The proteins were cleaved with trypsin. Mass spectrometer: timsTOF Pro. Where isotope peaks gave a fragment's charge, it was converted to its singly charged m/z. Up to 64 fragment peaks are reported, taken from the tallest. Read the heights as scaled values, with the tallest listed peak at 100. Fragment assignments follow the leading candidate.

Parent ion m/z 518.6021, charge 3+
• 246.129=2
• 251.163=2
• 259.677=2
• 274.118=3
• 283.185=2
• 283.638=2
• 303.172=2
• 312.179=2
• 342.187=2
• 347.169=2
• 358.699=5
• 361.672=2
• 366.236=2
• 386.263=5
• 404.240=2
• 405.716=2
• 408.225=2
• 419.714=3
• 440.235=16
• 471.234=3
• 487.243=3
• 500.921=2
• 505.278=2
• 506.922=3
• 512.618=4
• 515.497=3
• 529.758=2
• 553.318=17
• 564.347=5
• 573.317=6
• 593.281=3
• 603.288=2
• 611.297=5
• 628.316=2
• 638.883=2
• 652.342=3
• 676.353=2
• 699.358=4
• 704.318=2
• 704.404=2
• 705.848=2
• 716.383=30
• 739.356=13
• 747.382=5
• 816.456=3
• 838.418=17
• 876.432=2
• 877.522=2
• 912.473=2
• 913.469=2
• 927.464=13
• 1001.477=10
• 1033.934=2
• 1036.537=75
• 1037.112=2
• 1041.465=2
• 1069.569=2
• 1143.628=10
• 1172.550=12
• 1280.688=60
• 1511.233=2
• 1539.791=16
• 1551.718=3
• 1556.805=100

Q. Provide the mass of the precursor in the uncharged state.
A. 1552.784 Da = 3 × (m/z − 1.00728).

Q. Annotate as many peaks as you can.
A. 312.179 (y2), 440.235 (y3), 553.318 (y4), 716.383 (y5), 358.699 (y5++), 408.225 (y6++), 1143.628 (y9), 1280.688 (y10), 274.118 (b2), 611.297 (b5), 739.356 (b6), 838.418 (b7), 419.714 (b7++), 1001.477 (b8), 699.358 (y5-NH3), 593.281 (b5-H2O), 361.672 (b6-NH3++)

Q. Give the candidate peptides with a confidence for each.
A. SWHLSQVYLQHR
P(correct): 99%

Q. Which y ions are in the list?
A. y2, y3, y4, y5, y6, y9 and y10.